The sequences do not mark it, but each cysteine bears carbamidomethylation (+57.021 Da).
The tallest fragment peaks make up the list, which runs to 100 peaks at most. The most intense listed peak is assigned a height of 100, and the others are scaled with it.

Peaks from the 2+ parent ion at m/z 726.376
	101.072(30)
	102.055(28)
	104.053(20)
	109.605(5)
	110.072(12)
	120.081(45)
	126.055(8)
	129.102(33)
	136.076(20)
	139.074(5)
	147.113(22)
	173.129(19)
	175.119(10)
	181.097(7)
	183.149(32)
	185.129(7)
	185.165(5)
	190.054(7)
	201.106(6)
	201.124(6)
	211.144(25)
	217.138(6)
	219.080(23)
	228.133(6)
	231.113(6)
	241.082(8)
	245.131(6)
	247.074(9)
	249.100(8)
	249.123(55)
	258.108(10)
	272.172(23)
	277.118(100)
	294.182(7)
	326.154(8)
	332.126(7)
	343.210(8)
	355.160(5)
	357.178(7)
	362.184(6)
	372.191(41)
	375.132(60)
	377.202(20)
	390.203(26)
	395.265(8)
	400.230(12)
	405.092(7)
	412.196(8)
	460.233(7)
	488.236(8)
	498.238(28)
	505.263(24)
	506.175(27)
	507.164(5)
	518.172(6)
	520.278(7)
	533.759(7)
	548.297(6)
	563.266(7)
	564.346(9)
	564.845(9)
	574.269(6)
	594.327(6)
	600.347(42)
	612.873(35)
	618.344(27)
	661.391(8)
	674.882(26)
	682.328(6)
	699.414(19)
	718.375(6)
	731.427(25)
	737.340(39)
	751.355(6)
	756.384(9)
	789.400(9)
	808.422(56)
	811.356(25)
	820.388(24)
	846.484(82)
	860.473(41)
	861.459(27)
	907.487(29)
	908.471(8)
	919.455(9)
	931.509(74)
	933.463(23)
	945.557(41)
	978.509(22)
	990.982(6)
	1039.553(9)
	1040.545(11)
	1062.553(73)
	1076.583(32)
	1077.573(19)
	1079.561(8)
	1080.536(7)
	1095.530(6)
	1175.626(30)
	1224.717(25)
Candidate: EFIMAELIQTEK
Reliability: more likely than not
Runners-up: EFIMAELLQTEK (less likely)
Peak identities (top candidate):
101.072,immonium Q
102.055,a1
104.053,immonium M
120.081,immonium F
129.102,y1-H2O
147.113,y1
249.123,a2
277.118,b2
332.126,internal MAE
372.191,b3-H2O
377.202,y3
390.203,b3
488.236,y4-NH3
505.263,y4
574.269,b5-H2O
618.344,y5
731.427,y6
860.473,y7
931.509,y8
1062.553,y9
1175.626,y10

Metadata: This sample is of Homo sapiens origin. Conditions of this sample: strain: U2OS; treatment: untreated; time: 0 h; extract: His10-SUMO-2 conjugate purification (denaturing). Digestion enzyme: trypsin. Fragmentation mode: HCD.